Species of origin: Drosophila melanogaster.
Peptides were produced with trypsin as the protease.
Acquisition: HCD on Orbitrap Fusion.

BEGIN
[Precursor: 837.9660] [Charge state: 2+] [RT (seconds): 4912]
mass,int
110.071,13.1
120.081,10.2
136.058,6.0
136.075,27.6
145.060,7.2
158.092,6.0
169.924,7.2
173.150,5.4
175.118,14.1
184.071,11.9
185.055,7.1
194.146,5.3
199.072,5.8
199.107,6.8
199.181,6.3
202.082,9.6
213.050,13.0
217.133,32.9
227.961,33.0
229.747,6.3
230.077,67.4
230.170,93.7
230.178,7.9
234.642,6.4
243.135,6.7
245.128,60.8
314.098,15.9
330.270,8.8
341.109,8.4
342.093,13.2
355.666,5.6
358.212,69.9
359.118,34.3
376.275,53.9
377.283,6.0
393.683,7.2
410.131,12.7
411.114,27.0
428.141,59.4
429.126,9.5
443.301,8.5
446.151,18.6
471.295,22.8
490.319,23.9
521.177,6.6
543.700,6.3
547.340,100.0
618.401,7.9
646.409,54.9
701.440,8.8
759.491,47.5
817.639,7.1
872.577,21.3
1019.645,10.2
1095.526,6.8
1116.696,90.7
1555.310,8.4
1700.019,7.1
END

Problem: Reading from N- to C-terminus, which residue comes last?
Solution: K = lysine.

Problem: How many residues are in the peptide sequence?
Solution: 13 residues long.

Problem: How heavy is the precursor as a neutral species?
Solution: 1673.917 Da, found by subtracting 1.00728 from the m/z and multiplying the difference by 2.

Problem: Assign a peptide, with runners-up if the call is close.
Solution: NDESIPFLLVGNK[+229.1629], confident

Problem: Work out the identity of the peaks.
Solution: {"120.081": "F immonium", "202.082": "a2", "213.050": "b2-17", "217.133": "int(PF-28)", "230.077": "b2", "230.170": "cleaved tag", "245.128": "int(PF)", "341.109": "b3-18", "342.093": "b3-17", "358.212": "int(IPF)", "359.118": "b3", "376.275": "y1", "428.141": "b4-18", "429.126": "b4-17", "446.151": "b4", "471.295": "int(IPFL)", "490.319": "y2", "547.340": "y3", "646.409": "y4", "759.491": "y5", "872.577": "y6", "1019.645": "y7", "1116.696": "y8"}

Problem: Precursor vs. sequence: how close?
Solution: A theoretical m/z of 837.9668 puts the error at -1.0 ppm.

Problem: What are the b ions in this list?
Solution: b2, b3 and b4.

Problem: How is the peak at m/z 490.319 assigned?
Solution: m/z 490.319 is identified as y2, representing the last 2 residues (NK), charge 1+.

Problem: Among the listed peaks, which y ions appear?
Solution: y1, y2, y3, y4, y5, y6, y7 and y8.